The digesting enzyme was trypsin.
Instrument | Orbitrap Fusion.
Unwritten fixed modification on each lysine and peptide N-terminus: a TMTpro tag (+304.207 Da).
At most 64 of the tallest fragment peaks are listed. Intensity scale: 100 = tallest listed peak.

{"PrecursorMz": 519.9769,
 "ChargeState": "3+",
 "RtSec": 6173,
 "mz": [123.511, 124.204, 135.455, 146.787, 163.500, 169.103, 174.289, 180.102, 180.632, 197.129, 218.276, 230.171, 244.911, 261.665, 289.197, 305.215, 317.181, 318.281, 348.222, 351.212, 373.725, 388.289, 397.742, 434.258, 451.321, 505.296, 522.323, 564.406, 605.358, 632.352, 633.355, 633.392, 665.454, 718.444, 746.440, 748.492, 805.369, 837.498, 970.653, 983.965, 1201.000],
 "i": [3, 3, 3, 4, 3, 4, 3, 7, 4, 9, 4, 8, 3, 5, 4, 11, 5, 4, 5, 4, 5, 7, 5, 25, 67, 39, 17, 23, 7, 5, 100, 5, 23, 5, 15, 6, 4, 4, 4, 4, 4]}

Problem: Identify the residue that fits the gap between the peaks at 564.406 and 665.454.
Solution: Measured gap 101.048 versus residue mass 101.048: a match to threonine (T).

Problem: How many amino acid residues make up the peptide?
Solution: 8 residues in total.

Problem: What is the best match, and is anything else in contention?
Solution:
1. EAQLM(ox)TLK - 99%

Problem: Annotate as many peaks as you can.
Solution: 305.22: cleaved tag, 397.74: y4-H2O++, 434.26: b1+, 451.32: y1+, 505.30: b2+, 564.41: y2+, 605.36: a3+, 633.36: b3+, 665.45: y3+, 718.44: a4+, 746.44: b4+, 748.49: y4-CH4SO+

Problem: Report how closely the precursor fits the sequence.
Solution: -0.3 ppm, based on a calculated m/z of 519.9770.

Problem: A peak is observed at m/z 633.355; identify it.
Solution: The signal at m/z 633.355 is annotated b3+: the first 3 residues (EAQ), charge 1+.